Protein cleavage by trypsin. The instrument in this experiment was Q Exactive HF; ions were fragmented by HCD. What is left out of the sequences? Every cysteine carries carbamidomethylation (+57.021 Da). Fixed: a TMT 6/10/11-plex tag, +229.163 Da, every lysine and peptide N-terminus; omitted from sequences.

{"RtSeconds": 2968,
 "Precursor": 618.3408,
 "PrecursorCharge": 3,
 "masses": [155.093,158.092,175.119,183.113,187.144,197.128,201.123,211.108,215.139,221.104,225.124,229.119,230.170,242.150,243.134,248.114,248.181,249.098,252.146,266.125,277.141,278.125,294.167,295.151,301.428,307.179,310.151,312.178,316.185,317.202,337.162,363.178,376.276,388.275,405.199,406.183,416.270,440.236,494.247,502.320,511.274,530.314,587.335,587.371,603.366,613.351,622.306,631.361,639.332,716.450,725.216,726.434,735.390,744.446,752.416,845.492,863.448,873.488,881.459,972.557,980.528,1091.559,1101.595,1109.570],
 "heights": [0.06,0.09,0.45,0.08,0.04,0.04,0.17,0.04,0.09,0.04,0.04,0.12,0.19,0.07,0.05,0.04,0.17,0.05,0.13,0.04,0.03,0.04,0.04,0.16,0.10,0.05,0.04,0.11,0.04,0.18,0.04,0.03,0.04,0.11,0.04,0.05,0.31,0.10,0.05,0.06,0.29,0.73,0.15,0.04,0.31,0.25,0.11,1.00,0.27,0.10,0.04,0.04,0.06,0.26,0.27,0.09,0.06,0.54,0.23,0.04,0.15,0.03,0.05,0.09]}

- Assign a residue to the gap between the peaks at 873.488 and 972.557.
  Difference 99.069, in line with valine (V) (residue mass 99.068).

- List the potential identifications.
  SVNTLEVELQAQHR
Confidence: 0.99

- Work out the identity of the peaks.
  b4 at 631.361, b3 at 530.314, b6 at 873.488, y1 at 175.119, b2 at 416.270, a4 at 603.366, y4 at 511.274, y6 at 752.416, y5 at 639.332, b5 at 744.446, b4-H2O at 613.351, y7 at 881.459, whole tag at 230.170, b1 at 317.202, internal-EV-CO at 201.123, y2-NH3 at 295.151, y8 at 980.528, internal-EV at 229.119, y5-NH3 at 622.306, y2 at 312.178, a2 at 388.275, y3 at 440.236, a5 at 716.450, a6 at 845.492, internal-TL at 215.139, y9 at 1109.570, y1-NH3 at 158.092, internal-LQ at 242.150, y7-H2O at 863.448, a3 at 502.320, y6-NH3 at 735.390, y4-NH3 at 494.247, b8 at 1101.595, internal-LE at 243.134, internal-TL-CO at 187.144, b5-H2O at 726.434, internal-TL-H2O at 197.128, y2-H2O at 294.167, b7 at 972.557, internal-QH at 266.125, internal-AQH at 337.162, internal-LE-H2O at 225.124, internal-EV-H2O at 211.108, y9-H2O at 1091.559

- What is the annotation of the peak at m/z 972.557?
  The peak at m/z 972.557 is the ion b7, which here means the first 7 residues (SVNTLEV), charge 1+.

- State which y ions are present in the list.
  y1, y2, y3, y4, y5, y6, y7, y8 and y9.

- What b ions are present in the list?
  b1, b2, b3, b4, b5, b6, b7 and b8.